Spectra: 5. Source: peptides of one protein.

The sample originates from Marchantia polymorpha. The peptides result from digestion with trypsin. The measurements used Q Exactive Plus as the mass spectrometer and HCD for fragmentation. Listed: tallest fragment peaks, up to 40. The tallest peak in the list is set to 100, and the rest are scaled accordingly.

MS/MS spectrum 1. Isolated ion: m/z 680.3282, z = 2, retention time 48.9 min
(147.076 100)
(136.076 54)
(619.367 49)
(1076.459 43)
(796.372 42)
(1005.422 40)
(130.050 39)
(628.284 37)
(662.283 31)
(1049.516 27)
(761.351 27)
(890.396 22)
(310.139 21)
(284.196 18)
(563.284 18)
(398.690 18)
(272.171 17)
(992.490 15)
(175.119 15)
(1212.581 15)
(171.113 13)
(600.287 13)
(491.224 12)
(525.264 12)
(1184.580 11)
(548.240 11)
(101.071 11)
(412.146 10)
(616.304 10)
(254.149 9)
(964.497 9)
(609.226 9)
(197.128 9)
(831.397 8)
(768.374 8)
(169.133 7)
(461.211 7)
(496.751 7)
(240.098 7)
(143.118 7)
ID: LGIADEVNSGNDR - 99%
Fragment annotation: {"a2": 143.118, "b2": 171.113, "y1": 175.119, "b3": 284.196, "y4": 461.211, "y5": 548.240, "y6": 662.283, "y7": 761.351, "y8": 890.396, "y9": 1005.422, "y10": 1076.459}

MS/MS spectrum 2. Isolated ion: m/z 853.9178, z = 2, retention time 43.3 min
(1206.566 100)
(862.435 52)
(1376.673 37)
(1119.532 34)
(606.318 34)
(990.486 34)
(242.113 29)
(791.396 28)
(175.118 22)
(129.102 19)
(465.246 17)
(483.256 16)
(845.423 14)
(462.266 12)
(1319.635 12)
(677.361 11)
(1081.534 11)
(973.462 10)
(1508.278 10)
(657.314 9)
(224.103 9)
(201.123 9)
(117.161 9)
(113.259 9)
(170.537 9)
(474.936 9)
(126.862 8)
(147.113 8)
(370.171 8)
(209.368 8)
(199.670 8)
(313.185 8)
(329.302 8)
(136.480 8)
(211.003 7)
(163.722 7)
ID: ASTAGLSEQANAGSSLSR - 99%
Fragment annotation: {"y1": 175.118, "internal LS": 201.123, "b3-H2O": 242.113, "b5-H2O": 370.171, "y4": 462.266, "b6-H2O": 483.256, "y6": 606.318, "y7": 677.361, "y8": 791.396, "y9": 862.435, "y10-NH3": 973.462, "y10": 990.486, "y11": 1119.532, "y12": 1206.566, "y14": 1376.673}

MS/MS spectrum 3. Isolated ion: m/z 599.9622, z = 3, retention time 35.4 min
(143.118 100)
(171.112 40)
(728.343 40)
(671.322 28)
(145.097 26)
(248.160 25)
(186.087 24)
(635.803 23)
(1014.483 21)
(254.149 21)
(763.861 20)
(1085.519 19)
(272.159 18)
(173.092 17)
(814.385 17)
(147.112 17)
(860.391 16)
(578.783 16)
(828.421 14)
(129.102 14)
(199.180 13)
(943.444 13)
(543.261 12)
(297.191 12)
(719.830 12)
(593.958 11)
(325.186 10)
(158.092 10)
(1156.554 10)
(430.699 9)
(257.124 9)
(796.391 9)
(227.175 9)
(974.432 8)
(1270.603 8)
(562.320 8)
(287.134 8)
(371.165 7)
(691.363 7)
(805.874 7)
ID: GLTANANAAADHEQSVTK - 99%
Fragment annotation: {"y1-H2O": 129.102, "a2": 143.118, "internal TA-CO": 145.097, "y1": 147.112, "internal AN-CO": 158.092, "b2": 171.112, "internal TA": 173.092, "internal AN": 186.087, "y2": 248.160, "b3-H2O": 254.149, "internal ANA": 257.124, "b3": 272.159, "internal TAN": 287.134, "b4-H2O": 325.186, "internal ANAN": 371.165, "y10^2": 543.261, "y5": 562.320, "y11^2": 578.783, "p-H2O^3": 593.958, "y12^2": 635.803, "y13^2": 671.322, "y6": 691.363, "y14-NH3^2": 719.830, "y14^2": 728.343, "y15^2": 763.861, "y16-NH3^2": 805.874, "y16^2": 814.385, "y7": 828.421, "y8": 943.444, "y9": 1014.483, "y10": 1085.519, "y11": 1156.554, "y12": 1270.603}

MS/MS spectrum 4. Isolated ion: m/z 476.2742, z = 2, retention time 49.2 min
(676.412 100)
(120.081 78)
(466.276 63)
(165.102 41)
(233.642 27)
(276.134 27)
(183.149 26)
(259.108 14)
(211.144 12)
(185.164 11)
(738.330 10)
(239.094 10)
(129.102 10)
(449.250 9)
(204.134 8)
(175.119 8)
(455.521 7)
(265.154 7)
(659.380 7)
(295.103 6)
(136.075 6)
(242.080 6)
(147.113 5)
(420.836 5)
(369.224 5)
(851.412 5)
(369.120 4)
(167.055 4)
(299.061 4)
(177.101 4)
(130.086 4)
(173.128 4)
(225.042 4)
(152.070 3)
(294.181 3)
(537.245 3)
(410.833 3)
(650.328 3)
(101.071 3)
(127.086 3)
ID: FQPIPPPR - 98%
Fragment annotation: {"Q immonium": 101.071, "F immonium": 120.081, "y1": 175.119, "internal PI-CO": 183.149, "internal PI": 211.144, "y4^2": 233.642, "b2-NH3": 259.108, "b2": 276.134, "y3": 369.224, "y4-NH3": 449.250, "y4": 466.276, "y6-NH3": 659.380, "y6": 676.412}

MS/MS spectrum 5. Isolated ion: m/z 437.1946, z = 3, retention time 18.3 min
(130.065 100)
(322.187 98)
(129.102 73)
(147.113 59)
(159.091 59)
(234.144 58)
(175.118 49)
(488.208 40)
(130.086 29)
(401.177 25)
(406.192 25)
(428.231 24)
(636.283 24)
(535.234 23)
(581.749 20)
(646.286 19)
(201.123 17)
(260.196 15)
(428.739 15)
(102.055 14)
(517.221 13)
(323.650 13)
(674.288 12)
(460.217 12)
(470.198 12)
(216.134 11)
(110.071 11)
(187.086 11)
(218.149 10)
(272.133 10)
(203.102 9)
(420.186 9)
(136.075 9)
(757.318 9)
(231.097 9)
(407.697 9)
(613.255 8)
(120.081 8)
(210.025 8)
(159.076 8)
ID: RDESWTEGDSK - 99%
Fragment annotation: {"E immonium": 102.055, "y1-H2O": 129.102, "y1-NH3": 130.086, "y1": 147.113, "W immonium": 159.091, "internal TE-CO": 203.102, "y2-H2O": 216.134, "internal TE": 231.097, "y2": 234.144, "b2": 272.133, "b3": 401.177, "y4": 406.192, "a4": 460.217, "b4-H2O": 470.198, "b4": 488.208, "y5-H2O": 517.221, "y5": 535.234, "y6": 636.283, "b5": 674.288, "b6-H2O": 757.318}

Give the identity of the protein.
Uncharacterized protein (AXG93_3556s1030, A0A176WJB8).